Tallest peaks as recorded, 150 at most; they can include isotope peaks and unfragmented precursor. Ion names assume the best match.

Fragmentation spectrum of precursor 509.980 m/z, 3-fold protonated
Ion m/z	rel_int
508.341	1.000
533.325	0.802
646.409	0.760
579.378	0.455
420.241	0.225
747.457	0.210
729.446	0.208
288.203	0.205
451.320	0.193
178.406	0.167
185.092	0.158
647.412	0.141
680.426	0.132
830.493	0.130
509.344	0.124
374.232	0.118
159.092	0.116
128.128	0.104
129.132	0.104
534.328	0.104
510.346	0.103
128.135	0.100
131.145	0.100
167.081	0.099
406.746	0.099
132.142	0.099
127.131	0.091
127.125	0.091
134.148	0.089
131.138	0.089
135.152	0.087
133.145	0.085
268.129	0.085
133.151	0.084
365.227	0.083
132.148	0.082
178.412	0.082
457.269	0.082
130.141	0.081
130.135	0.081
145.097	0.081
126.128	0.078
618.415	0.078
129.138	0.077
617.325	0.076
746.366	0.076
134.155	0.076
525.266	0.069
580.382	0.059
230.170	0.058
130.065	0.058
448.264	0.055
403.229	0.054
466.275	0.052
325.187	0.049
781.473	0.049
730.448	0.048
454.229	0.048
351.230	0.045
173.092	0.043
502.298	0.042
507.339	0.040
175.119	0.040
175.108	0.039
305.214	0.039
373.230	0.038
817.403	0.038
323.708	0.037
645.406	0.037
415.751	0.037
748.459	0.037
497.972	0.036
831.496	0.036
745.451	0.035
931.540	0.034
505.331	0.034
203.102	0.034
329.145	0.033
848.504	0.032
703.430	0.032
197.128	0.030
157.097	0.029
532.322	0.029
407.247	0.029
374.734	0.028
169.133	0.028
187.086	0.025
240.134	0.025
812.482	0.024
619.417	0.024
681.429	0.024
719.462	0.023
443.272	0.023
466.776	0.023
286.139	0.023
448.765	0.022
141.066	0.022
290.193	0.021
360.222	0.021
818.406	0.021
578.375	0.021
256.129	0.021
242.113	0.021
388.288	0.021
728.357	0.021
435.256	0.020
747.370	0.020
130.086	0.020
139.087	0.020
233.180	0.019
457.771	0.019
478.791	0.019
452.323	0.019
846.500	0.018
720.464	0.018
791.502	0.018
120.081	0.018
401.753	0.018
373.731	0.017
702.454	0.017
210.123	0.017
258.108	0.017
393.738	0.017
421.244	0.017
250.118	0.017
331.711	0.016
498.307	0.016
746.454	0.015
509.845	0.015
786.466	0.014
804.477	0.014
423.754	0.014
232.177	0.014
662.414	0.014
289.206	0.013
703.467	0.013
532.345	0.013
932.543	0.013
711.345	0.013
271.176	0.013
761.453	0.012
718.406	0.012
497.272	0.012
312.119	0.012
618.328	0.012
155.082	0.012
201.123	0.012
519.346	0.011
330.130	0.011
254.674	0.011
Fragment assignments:
451.320 y(1) +K(tmtpro)
508.341 y(2) +G
254.674 y(2)++
579.378 y(3) +A
290.193 y(3)++
680.426 y(4) +T
781.473 y(5) +T
420.241 b(1) +(tmtpro)-D
533.325 b(2) +L
646.409 b(3) +L
747.457 b(4) +T
848.504 b(5) +T
662.414 y(4)-H2O
331.711 y(4)-H2O++
729.446 b(4)-H2O
830.493 b(5)-H2O
931.540 b(6)-H2O
505.331 a(2)
618.415 a(3)
719.462 a(4)
145.097 internal TA-CO
155.082 internal TA-H2O
173.092 internal TA
175.108 internal TT-CO
185.092 internal TT-H2O
203.102 internal TT
305.214 tag ion
126.128 reporter
127.125 reporter
127.131 reporter
128.128 reporter
128.135 reporter
129.132 reporter
129.138 reporter
130.135 reporter
130.141 reporter
131.138 reporter
131.145 reporter
132.142 reporter
132.148 reporter
133.145 reporter
133.151 reporter
134.148 reporter
134.155 reporter
135.152 reporter
421.244 b(1) isotope
452.323 y(1) isotope
509.344 y(2) isotope
534.328 b(2) isotope
580.382 y(3) isotope
619.417 a(3) isotope
647.412 b(3) isotope
681.429 y(4) isotope
720.464 a(4) isotope
730.448 b(4)-H2O isotope
748.459 b(4) isotope
831.496 b(5)-H2O isotope
932.543 b(6)-H2O isotope
Candidate: (tmtpro)-DLLTTTAGK(tmtpro) - 0.99
Modifications: a TMTpro tag on the N-terminus and a TMTpro tag on K9; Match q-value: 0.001; Protein's organism: Homo sapiens; Neutral mass: 1526.918 Da

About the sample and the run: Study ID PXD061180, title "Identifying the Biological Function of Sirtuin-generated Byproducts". The sample comes from Homo sapiens. Sample details: strain: HCT116; material: cell lysate; extract: soluble fraction after 48-58 °C heat gradient; multiplexed treatments: water control, O-acetyl-ADP-ribose, ADP-ribose, nicotinamide, NAD, AMP (1 mM each). The protein sample was treated with trypsin for digestion. Recorded with HCD fragmentation (instrument: Orbitrap Fusion Lumos).